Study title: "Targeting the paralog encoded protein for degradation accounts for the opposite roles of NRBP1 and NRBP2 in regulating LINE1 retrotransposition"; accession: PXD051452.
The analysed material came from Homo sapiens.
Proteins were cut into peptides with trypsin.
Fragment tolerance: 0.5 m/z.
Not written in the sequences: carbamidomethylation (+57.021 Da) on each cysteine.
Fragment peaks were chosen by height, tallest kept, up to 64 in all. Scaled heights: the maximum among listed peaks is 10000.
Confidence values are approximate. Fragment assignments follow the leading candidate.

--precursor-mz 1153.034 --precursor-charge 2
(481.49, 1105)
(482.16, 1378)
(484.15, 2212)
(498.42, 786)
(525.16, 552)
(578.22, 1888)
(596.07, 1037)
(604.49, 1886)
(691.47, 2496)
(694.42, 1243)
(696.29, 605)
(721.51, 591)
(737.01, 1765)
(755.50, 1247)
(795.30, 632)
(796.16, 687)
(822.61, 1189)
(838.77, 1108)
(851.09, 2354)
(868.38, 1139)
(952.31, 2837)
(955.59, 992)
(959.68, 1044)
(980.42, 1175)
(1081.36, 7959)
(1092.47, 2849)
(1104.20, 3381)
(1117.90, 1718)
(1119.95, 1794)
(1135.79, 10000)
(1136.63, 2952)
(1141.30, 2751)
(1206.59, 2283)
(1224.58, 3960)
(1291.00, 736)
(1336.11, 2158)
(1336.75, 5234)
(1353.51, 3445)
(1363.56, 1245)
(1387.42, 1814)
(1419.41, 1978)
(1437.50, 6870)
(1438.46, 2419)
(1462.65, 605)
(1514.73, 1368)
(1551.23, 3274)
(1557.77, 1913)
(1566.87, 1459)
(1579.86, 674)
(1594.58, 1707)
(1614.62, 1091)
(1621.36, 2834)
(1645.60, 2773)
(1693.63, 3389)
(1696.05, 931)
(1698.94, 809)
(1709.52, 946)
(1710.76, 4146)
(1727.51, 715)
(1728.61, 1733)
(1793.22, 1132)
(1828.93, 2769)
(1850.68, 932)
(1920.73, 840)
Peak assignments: y5 (578.22) | y6 (691.47) | y8 (952.31) | y9 (1081.36) | y12 (1437.50) | y17 (1920.73) | b8 (868.38) | b11 (1224.58) | b12 (1353.51) | b14 (1614.62) | b15 (1727.51) | b16 (1828.93) | b5-17 (596.07) | b8-17 (851.09) | b9-17 (980.42) | b11-18 (1206.59) | b15-18 (1709.52) | y12 M+1 (1438.46)
Possible identities:
- (ac)-NNNIDAAIENIENM(ox)LTSENK (prob. 0.80)
Measured neutral mass: 2304.053 Da